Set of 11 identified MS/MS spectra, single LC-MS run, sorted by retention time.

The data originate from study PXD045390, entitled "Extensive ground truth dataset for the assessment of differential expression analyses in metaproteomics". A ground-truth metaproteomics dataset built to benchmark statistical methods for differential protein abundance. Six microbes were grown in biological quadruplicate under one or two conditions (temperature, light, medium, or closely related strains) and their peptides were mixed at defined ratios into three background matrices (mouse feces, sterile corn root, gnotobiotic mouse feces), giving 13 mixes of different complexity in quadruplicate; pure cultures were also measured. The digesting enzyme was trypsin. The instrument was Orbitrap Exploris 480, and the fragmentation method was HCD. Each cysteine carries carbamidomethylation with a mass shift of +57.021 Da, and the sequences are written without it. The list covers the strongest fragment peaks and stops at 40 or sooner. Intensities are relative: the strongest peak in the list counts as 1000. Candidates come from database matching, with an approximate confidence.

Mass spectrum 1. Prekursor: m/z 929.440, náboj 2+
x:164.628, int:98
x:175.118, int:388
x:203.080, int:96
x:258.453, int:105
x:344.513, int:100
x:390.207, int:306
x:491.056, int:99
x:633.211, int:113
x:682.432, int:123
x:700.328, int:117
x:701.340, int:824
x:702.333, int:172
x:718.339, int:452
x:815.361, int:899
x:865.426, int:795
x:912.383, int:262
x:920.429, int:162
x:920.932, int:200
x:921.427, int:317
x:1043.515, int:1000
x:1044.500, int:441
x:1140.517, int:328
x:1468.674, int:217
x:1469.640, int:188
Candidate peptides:
- GQGVDSRDPVEQAEGSAR: 0.90
PTMs: none
Neutral mass: 1856.865 Da
Labelled peaks: y(1) 175.12, y(4) 390.21, y(7) 718.34, y(10) 1043.52, y(13)^2 701.34, b(7) 700.33, b(8) 815.36, b(11) 1140.52, b(14) 1468.67, precursor-H2O^2 920.43, precursor-NH3^2 920.93, precursor-NH3^2 13C 921.43

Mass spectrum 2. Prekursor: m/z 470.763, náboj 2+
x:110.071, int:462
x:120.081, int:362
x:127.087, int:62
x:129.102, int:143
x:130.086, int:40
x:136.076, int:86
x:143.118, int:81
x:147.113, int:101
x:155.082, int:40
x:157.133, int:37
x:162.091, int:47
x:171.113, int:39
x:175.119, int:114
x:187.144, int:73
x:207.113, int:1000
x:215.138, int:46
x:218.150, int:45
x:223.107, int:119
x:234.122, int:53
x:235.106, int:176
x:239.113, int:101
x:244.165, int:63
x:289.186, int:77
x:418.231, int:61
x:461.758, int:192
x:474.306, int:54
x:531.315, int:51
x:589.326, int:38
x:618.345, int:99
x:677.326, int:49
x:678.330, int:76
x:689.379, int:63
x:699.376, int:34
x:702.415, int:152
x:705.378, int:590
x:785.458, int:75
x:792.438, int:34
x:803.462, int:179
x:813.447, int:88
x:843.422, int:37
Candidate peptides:
- HTLDSLVR: 0.99
PTMs: none
Neutral mass: 939.511 Da
Labelled peaks: y(1) 175.12, y(4) 474.31, y(5) 589.33, y(6) 702.42, y(7) 803.46, b(2) 239.11, y(7)-H2O 785.46, precursor-H2O^2 461.76, imm. H 110.07
Likely also present: SFSSIEAAK, charge 2, m/z 470.24; its peaks: y(1) 147.11, y(2) 218.15, b(2) 235.11, y(3) 289.19, y(4) 418.23, y(5) 531.32, y(6) 618.35, y(7) 705.38

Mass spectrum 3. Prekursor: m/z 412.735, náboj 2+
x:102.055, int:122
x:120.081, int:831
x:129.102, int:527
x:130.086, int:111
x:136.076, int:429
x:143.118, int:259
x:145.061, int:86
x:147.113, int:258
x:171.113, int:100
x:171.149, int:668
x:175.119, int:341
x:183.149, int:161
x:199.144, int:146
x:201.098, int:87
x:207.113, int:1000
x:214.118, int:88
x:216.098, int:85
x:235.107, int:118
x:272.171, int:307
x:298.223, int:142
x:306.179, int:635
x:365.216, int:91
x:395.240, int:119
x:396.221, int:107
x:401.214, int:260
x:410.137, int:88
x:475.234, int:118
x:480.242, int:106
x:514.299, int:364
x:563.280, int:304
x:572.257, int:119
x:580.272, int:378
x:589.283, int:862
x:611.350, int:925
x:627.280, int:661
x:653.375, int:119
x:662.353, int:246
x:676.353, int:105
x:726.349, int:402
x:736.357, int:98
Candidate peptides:
- GGVPIEPR: 0.98
PTMs: none
Neutral mass: 823.455 Da
Labelled peaks: y(1) 175.12, y(2) 272.17, y(3) 401.21, y(4) 514.30, y(5) 611.35, y(5)^2 306.18, b(3) 214.12, imm. E 102.06
Likely also present: VVM[+15.9949]DFAK, charge 2, m/z 413.21; its peaks: y(1) 147.11, b(2) 199.14, y(3) 365.22, y(4) 480.24, y(5) 627.28, y(6) 726.35

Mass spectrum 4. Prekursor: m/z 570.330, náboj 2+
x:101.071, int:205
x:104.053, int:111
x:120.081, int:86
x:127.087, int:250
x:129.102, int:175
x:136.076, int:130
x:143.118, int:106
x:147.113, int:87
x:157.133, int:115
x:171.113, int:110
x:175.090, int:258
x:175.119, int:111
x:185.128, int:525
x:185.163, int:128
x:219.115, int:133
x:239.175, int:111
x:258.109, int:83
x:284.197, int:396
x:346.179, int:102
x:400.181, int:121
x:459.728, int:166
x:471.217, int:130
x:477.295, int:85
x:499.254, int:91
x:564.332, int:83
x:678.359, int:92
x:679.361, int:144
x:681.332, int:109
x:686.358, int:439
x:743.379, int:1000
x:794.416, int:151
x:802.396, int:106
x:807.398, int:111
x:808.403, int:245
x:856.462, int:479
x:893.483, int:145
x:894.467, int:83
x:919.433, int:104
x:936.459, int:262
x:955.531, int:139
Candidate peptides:
- IAVIGPNAASAR: 0.90
PTMs: none
Neutral mass: 1138.645 Da
Labelled peaks: y(1) 175.12, y(7) 686.36, y(8) 743.38, y(9) 856.46, y(10) 955.53, b(2) 185.13, b(3) 284.20, a(2) 157.13, int(AV-CO) 143.12, int(AV) 171.11

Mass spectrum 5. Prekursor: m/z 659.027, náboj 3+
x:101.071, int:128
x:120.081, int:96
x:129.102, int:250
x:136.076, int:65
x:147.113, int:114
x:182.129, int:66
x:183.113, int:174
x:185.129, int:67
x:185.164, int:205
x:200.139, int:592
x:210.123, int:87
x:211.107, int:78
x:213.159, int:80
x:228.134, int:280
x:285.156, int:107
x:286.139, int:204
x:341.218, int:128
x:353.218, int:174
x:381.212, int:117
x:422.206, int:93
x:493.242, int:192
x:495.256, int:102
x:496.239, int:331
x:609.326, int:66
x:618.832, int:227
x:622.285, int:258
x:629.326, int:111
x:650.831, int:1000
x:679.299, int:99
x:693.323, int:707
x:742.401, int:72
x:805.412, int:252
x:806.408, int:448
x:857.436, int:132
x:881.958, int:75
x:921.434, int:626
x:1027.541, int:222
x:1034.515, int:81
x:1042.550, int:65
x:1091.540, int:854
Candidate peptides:
- IVQMVKDDLKPSEIMTK: 0.90
PTMs: none
Neutral mass: 1974.059 Da
Labelled peaks: y(1) 147.11, y(7) 805.41, y(15)^2 881.96, b(2) 213.16, b(3) 341.22, b(9) 1042.55, b(13)^2 742.40, y(1)-H2O 129.10, a(2) 185.16, imm. Q 101.07
Likely also present: QVGLDIAEAM[+15.9949]QK, charge 2, m/z 659.84; its peaks: b(2) 228.13, b(3) 285.16, y(3) 422.21, y(4) 493.24, y(5) 622.29, y(6) 693.32, y(7) 806.41, y(8) 921.43, y(9) 1034.52, y(10) 1091.54

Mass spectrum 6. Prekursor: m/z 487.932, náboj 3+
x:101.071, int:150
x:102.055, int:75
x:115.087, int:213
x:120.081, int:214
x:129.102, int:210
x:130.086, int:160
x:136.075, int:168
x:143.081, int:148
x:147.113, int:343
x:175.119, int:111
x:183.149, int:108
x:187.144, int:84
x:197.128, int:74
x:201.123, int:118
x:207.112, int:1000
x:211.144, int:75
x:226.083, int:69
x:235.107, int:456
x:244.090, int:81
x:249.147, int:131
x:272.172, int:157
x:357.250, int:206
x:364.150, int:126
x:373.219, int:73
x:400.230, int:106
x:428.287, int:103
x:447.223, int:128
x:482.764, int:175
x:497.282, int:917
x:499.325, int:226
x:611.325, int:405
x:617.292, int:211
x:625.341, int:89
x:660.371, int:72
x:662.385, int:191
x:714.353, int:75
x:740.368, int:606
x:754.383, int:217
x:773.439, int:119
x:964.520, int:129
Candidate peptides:
- AAQLNPIEALRHE: 0.90
PTMs: none
Neutral mass: 1460.774 Da
Labelled peaks: y(5) 625.34, y(6) 754.38, y(8) 964.52, y(8)^2 482.76, b(2) 143.08, a(2) 115.09, imm. Q 101.07, imm. E 102.06

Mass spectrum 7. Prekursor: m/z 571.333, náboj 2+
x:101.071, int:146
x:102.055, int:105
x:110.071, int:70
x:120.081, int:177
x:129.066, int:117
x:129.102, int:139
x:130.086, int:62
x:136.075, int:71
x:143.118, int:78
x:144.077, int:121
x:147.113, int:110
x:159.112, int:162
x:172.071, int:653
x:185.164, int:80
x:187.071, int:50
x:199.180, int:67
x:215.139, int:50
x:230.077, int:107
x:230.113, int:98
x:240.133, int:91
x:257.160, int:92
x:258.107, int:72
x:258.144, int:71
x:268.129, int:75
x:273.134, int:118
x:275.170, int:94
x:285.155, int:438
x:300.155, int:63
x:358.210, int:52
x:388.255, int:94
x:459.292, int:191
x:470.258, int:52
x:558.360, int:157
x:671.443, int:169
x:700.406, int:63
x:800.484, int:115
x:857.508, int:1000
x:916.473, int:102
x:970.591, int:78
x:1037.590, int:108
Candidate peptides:
- NGIGELVALQK: 0.99
PTMs: none
Neutral mass: 1140.651 Da
Labelled peaks: y(1) 147.11, y(2) 275.17, y(3) 388.26, y(4) 459.29, y(5) 558.36, y(6) 671.44, y(7) 800.48, y(8) 857.51, y(9) 970.59, b(2) 172.07, b(3) 285.16, y(1)-H2O 129.10, y(1)-NH3 130.09, y(2)-NH3 258.14, b(3)-NH3 268.13, a(2) 144.08, a(3) 257.16, int(GE) 187.07, int(IGE) 300.16, imm. Q 101.07, imm. E 102.06

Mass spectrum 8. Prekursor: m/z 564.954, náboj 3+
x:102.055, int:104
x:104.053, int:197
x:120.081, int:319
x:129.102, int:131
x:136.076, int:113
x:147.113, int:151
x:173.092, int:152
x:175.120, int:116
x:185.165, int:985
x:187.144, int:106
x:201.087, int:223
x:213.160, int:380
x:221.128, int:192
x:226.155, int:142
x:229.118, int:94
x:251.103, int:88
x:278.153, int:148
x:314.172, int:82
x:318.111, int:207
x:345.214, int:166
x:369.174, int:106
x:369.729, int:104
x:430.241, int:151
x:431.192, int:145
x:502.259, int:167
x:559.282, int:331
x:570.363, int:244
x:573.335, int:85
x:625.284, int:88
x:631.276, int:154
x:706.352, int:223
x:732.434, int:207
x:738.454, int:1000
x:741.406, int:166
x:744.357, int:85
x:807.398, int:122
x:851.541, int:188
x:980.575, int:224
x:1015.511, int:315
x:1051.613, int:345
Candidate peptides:
- AETIAADLTTFGPTER: 0.90
PTMs: none
Neutral mass: 1691.840 Da
Labelled peaks: y(1) 175.12, y(4) 502.26, y(5) 559.28, y(6) 706.35, y(7) 807.40, b(2) 201.09, a(2) 173.09, imm. E 102.06, imm. F 120.08
Likely also present: LVADMLAELPAPKPTK, charge 3, m/z 565.32; its peaks: y(1) 147.11, b(2) 213.16, y(3) 345.21, y(5) 570.36, y(7) 738.45, y(9) 980.58, y(10) 1051.61

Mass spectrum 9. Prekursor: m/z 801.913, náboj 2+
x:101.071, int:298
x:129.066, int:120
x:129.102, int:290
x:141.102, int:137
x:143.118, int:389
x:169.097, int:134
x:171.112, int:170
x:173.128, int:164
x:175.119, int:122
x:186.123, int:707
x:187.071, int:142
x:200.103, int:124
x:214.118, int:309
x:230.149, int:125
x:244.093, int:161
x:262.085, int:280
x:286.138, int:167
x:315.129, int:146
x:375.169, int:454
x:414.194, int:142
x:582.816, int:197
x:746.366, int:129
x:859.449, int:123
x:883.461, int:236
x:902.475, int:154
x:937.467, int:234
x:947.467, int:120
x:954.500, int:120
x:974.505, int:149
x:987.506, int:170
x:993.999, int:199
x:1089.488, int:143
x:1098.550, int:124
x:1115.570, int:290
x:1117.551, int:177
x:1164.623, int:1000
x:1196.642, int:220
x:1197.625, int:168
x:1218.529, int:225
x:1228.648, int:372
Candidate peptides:
- M[+15.9949]NIIQQLEAEQAAK: 0.90
PTMs: oxidation on M1
Neutral mass: 1601.811 Da
Labelled peaks: y(7) 746.37, y(8) 859.45, y(9) 987.51, y(10) 1115.57, y(11) 1228.65, b(2) 262.09, b(3) 375.17, y(1)-H2O 129.10, y(10)-NH3 1098.55, imm. Q 101.07

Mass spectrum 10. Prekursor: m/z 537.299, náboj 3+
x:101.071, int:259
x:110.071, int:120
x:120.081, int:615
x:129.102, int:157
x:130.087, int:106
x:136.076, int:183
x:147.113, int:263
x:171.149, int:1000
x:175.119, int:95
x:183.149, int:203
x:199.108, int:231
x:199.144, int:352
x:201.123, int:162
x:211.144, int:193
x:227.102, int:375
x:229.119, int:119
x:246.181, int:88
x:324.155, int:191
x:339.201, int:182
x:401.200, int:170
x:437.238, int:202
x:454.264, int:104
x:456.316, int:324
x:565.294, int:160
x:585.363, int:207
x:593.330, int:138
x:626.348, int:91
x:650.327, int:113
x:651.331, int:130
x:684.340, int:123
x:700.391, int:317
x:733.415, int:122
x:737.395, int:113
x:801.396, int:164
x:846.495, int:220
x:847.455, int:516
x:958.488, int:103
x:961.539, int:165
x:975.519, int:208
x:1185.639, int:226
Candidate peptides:
- VVPEPLQFDEPLVK: 0.99
PTMs: none
Neutral mass: 1608.875 Da
Labelled peaks: y(1) 147.11, y(2) 246.18, y(4) 456.32, y(5) 585.36, y(6) 700.39, y(7) 847.46, y(8) 975.52, y(10) 1185.64, y(10)^2 593.33, b(2) 199.14, y(1)-H2O 129.10, y(1)-NH3 130.09, y(8)-NH3 958.49, a(2) 171.15, int(PL-CO) 183.15, int(PE-CO) 199.11, int(PL) 211.14, int(PE) 227.10, int(PEP) 324.16, int(PLQ) 339.20, int(PEPL) 437.24, int(PEPLQ) 565.29, imm. Q 101.07, imm. F 120.08

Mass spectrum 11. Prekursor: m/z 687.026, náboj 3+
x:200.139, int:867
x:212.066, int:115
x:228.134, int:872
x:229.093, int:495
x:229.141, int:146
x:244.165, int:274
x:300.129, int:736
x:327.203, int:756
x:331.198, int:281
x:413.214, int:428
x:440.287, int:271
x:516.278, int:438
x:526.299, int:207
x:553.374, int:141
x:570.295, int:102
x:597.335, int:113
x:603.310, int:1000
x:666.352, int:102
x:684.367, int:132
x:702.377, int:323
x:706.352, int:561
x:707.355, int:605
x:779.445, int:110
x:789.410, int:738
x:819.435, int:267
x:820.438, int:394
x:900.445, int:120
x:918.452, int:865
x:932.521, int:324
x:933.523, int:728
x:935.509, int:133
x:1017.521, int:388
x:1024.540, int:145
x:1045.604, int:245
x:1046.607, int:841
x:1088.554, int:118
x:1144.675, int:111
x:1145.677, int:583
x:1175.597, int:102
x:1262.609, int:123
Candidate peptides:
- NNALIASLSSAVESVSGQSPK: 0.99
PTMs: none
Neutral mass: 2058.056 Da
Labelled peaks: y(2) 244.17, y(3) 331.20, y(5) 516.28, y(6) 603.31, y(7) 702.38, y(8) 789.41, y(9) 918.45, y(10) 1017.52, y(11) 1088.55, y(12) 1175.60, b(2) 229.09, b(3) 300.13, b(4) 413.21, b(5) 526.30, b(6) 597.34, b(7) 684.37, y(9)-H2O 900.45, b(2)-NH3 212.07, b(7)-H2O 666.35, b(8)-H2O 779.45, b(11)-H2O 1024.54
Likely also present: NIVIIIPSFAER, charge 2, m/z 686.40; its peaks: b(2) 228.13, b(3) 327.20, b(4) 440.29, b(5) 553.37, y(6) 706.35, y(7) 819.44, y(8) 932.52, y(9) 1045.60, y(10) 1144.68